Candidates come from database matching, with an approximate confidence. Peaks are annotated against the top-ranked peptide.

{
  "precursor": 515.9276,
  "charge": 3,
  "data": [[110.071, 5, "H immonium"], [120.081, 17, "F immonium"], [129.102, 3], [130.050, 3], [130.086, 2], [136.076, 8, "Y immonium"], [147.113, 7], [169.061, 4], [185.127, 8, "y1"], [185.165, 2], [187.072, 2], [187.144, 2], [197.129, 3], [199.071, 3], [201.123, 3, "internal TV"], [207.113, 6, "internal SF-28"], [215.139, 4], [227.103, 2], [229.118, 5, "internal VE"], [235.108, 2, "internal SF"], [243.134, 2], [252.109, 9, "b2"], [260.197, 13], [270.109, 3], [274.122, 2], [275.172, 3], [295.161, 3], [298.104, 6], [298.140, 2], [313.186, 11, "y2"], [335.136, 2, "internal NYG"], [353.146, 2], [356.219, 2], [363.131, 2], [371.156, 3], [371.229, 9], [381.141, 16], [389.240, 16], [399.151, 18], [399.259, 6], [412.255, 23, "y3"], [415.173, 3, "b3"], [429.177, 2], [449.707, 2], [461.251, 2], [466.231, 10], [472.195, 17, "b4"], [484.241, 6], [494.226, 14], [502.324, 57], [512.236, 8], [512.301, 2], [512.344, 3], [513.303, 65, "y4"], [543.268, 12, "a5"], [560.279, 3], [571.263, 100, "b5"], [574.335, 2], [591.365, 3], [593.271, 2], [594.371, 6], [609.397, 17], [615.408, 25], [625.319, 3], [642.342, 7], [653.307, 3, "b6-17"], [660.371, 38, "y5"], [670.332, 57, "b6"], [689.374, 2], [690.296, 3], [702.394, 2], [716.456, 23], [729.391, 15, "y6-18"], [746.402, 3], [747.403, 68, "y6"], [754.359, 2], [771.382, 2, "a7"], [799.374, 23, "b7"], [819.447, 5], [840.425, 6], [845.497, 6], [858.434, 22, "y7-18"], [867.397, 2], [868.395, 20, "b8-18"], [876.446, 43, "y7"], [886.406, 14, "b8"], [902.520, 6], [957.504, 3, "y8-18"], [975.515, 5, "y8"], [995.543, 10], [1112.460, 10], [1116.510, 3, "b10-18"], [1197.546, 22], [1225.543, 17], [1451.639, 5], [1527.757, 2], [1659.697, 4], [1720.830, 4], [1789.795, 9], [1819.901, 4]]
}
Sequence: HNYGVVESFTVQR[Label:13C(6)15N(4)] [99%]
Theoretical neutral mass: 1544.7611 Da
Precursor error: -0.1 ppm
Intensity explained: 57%
Bonds covered: 11 of 12
From protein: HLA class II histocompatibility antigen, DRB1 beta chain (HLA-DRB1, P01911)
Protein positions: 110-122
Taxon: Homo sapiens
Neutral mass: 1544.761 Da

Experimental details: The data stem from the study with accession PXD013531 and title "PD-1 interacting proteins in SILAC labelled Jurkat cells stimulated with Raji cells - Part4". Derived from Homo sapiens. The study identifies proteins that interact with PD-1 in Jurkat T cells expressing Twin-Strep-tagged PD-1 after contact with SILAC heavy-labelled Raji B cells, expressing or lacking PD-L1, that present the superantigen SEE. Cells were analysed before stimulation and after 2 min of stimulation, in three independent replicates. Sample details: strain: Jurkat T cells with heavy-labelled Raji B cells; material: PD-1-OST affinity-purified complexes from cell lysate; extract: Strep-Tactin affinity purification. Proteins were subjected to digestion with trypsin. Acquisition was done on Orbitrap Fusion Lumos. Where isotope peaks gave a fragment's charge, it was converted to its singly charged m/z.